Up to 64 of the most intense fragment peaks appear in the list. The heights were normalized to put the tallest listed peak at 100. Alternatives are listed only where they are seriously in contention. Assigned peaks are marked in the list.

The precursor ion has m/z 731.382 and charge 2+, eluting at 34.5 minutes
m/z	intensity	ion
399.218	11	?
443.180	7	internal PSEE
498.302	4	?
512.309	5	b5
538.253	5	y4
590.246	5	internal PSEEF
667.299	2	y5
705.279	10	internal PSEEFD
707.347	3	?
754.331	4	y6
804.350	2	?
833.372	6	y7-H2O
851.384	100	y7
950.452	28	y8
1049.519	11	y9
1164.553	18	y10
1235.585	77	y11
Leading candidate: IIADVVPSEEFDK
Probability: 99%
Not ruled out: none
Molecular formula: C66H104N14O23
Intensity explained: 93%
Order not fixed by the main ion series: E10-K13

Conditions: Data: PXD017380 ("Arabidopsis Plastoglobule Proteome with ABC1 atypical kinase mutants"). Species: Arabidopsis thaliana. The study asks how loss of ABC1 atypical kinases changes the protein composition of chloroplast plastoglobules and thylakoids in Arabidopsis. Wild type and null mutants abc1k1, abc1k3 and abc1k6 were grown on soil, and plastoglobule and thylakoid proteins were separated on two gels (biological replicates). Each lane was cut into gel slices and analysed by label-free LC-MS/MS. Conditions of this sample: strain: Col-0; time: 2.5 weeks growth; medium: soil, 16 hour photoperiod. Proteins were digested with trypsin. The mass spectrometer was Q Exactive.